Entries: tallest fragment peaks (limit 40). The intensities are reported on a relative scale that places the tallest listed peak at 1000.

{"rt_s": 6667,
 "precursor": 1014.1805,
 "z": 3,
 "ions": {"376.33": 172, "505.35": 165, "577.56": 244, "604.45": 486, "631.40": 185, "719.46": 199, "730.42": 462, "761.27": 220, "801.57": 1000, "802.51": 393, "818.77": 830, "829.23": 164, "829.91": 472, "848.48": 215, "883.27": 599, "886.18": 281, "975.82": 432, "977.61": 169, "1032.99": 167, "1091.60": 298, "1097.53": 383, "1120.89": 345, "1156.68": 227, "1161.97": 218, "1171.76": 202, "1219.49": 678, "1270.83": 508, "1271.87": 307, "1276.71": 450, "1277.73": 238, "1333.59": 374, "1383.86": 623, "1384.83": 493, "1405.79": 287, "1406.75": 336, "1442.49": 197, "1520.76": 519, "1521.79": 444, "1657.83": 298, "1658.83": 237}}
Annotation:
b5: 801.57
b13++: 818.77
b20++ or y8: 1219.49
b11: 1383.86
b14++: 883.27
y11: 1520.76
b10: 1270.83
b11 M+1: 1384.83
y3: 604.45
b4: 730.42
y9: 1276.71
y11 M+1: 1521.79
b16++: 975.82
b5 M+1: 802.51
b18++: 1097.53
b22++: 1333.59
y18++: 1120.89
b10 M+1: 1271.87
y7: 1091.60
y12: 1657.83
y10: 1405.79
y13++: 886.18
y9 M+1: 1277.73
y12 M+1: 1658.83
b12++ or y11++: 761.27
b19++: 1161.97
y5: 848.48
b9: 1171.76
y4: 719.46
b3: 631.40
y1: 376.33
y6: 977.61
b17++: 1032.99
y2: 505.35
y12++: 829.23
Peptide: (tmt)-SQWVAPSSVVLHDEGQNEEDVEK(tmt) [high]
Modified residues: a TMT 6/10/11-plex tag on the N-terminus and a TMT 6/10/11-plex tag on K23 | Molecular formula: C126[13C]8H208N32[15N]2O46 | Monoisotopic mass: 3039.5191 Da | Backbone bonds with an ion: 16 of 22 | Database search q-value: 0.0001 | Protein match: Exosome complex exonuclease RRP44 (DIS3, Q9Y2L1) | Taxon: Homo sapiens | Observed mass: 3039.520 Da | Order taken from the database: S1-W3, P6-V9, G15-Q16

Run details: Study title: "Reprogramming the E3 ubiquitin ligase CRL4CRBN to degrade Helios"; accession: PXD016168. The sample material stems from Homo sapiens. Experimental condition: run type: fraction series; strain: Jurkat; material: cells; health: T-cell acute lymphoblastic leukemia cell line; time: 4 hours; tmt channels: vehicle (DMSO) x3, ALV1 1 µM, ALV2 1 µM; fraction: 17. Enzymatic digestion was performed using trypsin. Setup: Orbitrap Fusion Lumos, CID. Fragment tolerance: 0.5 m/z.